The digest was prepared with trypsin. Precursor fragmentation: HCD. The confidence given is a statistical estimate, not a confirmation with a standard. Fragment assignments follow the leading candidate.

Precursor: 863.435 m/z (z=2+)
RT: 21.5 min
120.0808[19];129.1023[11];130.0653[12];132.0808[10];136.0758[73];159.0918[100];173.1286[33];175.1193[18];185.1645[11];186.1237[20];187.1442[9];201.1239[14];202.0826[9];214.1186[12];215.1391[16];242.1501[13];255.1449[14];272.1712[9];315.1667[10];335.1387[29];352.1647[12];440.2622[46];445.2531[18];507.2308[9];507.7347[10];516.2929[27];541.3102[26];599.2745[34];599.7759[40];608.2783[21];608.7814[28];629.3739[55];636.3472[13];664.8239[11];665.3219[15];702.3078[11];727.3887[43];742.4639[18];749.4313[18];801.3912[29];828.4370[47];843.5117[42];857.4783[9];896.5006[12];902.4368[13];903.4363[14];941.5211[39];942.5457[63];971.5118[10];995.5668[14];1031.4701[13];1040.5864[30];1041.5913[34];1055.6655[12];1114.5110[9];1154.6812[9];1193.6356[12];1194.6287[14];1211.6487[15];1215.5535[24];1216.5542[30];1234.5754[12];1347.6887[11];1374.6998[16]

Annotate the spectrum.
{"y(2) +WF": 352.16, "b(2) +NV": 214.12, "b(6)": 636.35, "b(7) +I": 749.43, "b(8) +F": 896.50, "b(9) +V": 995.57, "b(11) +SE": 1211.65, "b(12) +Y": 1374.70, "b(11)-H2O": 1193.64, "a(2)": 186.12, "immonium F": 120.08, "immonium Y": 136.08, "immonium W": 159.09, "b(11)-H2O 13C": 1194.63}

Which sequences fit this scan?
NVVSVHIFVSEYWF
Confidence in the match: near certain
Probably mixed in: SIPPYNTEVTETTIVITWTPAPR (3+, m/z 862.79): y(1) 175.12, b(2) 201.12, y(2) 272.17, y(4) 440.26, y(5) 541.31, y(6) 727.39, y(7) 828.44, y(8) 941.52, y(9) 1040.59